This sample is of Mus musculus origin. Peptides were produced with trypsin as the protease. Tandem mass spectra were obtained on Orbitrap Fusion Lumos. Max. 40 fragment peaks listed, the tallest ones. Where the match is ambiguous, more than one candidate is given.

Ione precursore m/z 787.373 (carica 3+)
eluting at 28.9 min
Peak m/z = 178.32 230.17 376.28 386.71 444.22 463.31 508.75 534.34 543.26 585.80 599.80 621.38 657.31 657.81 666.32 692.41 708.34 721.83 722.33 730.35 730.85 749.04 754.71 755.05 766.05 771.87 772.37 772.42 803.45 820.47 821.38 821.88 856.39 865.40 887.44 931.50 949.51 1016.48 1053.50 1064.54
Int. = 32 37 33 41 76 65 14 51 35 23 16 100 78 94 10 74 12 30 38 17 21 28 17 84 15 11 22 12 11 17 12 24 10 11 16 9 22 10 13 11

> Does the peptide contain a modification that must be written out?
Yes; a TMT 6/10/11-plex tag on the N-terminus, phosphorylation on S8 and a TMT 6/10/11-plex tag on K17.

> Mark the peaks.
[(376.28, "y1 +K[+229.1629]"), (463.31, "y2 +S"), (534.34, "y3 +A"), (621.38, "y4 +S"), (692.41, "y5 +A"), (820.47, "y6 +Q"), (949.51, "y7 +E"), (1064.54, "y8 +D"), (772.42, "b5"), (386.71, "b5 2+"), (887.44, "b6 +D"), (444.22, "b6 2+"), (1016.48, "b7 +E"), (508.75, "b7 2+"), (803.45, "y6-NH3"), (931.50, "y7-H2O"), (543.26, "b8-H3PO4 2+"), (599.80, "b9-H3PO4 2+"), (657.31, "b10-H3PO4 2+"), (721.83, "b11-H3PO4 2+"), (821.38, "b13-H3PO4 2+"), (754.71, "prec-H3PO4 3+"), (230.17, "intact tag"), (657.81, "b10-H3PO4 2+ isotope"), (722.33, "b11-H3PO4 2+ isotope")]

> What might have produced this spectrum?
[+229.1629]-AREADDES[+79.9663]LDEQASASK[+229.1629]
Probability: 99%
Not ruled out: none found

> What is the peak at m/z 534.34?
m/z 534.34 represents y3, namely the last 3 residues (ASK), charge 1+.